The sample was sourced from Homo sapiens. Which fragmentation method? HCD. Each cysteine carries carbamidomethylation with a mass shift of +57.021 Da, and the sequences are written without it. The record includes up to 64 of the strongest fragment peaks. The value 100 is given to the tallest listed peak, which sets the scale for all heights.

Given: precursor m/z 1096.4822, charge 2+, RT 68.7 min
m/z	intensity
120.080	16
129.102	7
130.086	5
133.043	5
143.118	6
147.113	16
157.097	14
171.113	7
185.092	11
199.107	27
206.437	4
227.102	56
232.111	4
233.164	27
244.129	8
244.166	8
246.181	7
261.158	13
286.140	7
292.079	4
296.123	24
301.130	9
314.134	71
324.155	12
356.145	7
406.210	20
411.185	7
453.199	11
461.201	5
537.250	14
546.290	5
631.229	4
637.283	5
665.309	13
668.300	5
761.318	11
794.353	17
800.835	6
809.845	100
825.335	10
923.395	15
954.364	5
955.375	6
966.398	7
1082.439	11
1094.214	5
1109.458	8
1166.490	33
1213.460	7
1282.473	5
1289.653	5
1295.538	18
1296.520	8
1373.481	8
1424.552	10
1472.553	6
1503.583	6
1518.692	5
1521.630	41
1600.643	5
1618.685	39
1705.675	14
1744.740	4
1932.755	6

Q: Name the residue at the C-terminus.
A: That is lysine (K).

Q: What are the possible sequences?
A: FLPESPPEEGWEEQMCVK [high]

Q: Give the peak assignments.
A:
m/z 147.113: y1
m/z 246.181: y2
m/z 406.210: y3
m/z 537.250: y4
m/z 665.309: y5
m/z 794.353: y6
m/z 923.395: y7
m/z 1166.490: y9
m/z 1295.538: y10
m/z 1521.630: y12
m/z 761.318: y12++
m/z 1618.685: y13
m/z 809.845: y13++
m/z 261.158: b2
m/z 129.102: y1-H2O
m/z 130.086: y1-NH3
m/z 800.835: y13-H2O++
m/z 233.164: a2
m/z 157.097: int SP-CO
m/z 185.092: int SP
m/z 199.107: int PE-CO
m/z 227.102: int PE
m/z 292.079: int MC
m/z 296.123: int PES-H2O
m/z 314.134: int PES
m/z 324.155: int PPE
m/z 356.145: int PEE
m/z 411.185: int PESP
m/z 453.199: int PPEE
m/z 637.283: int PESPPE
m/z 120.080: immonium F
m/z 133.043: immonium C(cam)